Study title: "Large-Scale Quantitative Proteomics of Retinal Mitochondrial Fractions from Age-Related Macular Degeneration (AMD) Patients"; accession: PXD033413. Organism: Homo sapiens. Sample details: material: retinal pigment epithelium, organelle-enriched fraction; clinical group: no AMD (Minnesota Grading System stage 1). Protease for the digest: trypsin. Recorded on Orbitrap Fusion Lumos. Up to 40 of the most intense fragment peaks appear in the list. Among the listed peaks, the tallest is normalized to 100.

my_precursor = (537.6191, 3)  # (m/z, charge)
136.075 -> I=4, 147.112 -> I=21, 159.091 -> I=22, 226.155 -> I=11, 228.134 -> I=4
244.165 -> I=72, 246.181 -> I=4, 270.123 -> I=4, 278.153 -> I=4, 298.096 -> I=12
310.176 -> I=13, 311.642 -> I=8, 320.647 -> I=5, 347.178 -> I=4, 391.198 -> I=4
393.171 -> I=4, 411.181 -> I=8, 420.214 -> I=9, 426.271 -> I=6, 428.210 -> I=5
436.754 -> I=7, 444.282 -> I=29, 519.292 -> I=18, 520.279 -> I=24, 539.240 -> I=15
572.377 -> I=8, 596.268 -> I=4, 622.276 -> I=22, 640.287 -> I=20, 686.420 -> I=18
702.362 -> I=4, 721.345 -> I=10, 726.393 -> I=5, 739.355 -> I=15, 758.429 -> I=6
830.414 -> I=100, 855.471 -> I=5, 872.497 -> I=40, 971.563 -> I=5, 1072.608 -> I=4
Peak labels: y1 at 147.112 | y2 at 246.181 | y4 at 444.282 | y5 at 572.377 | y6 at 686.420 | y7 at 872.497 | y7++ at 436.754 | y8 at 971.563 | y9 at 1072.608 | b2 at 298.096 | b3 at 411.181 | b4 at 539.240 | b4++ at 270.123 | b5 at 640.287 | b5++ at 320.647 | b6 at 739.355 | y4-H2O at 426.271 | y7-NH3 at 855.471 | b3-H2O at 393.171 | b5-H2O at 622.276 | b5-H2O++ at 311.642 | b6-H2O at 721.345 | int(KP) at 226.155 | Imm-W at 159.091
Assignment: HC[+57.0215]LQTVWNKPTVK
Match confidence: 99%
Mods: carbamidomethylation on C2; Precursor error: -2.7 ppm; Matched intensity: 52%; Backbone bonds with an ion: 10 of 12; Protein: Prosaposin (PSAP, P07602); Protein positions: 47-59; Species: Homo sapiens; Measured neutral mass: 1609.835 Da; Order not fixed by the main ion series: H1-C2, P10-T11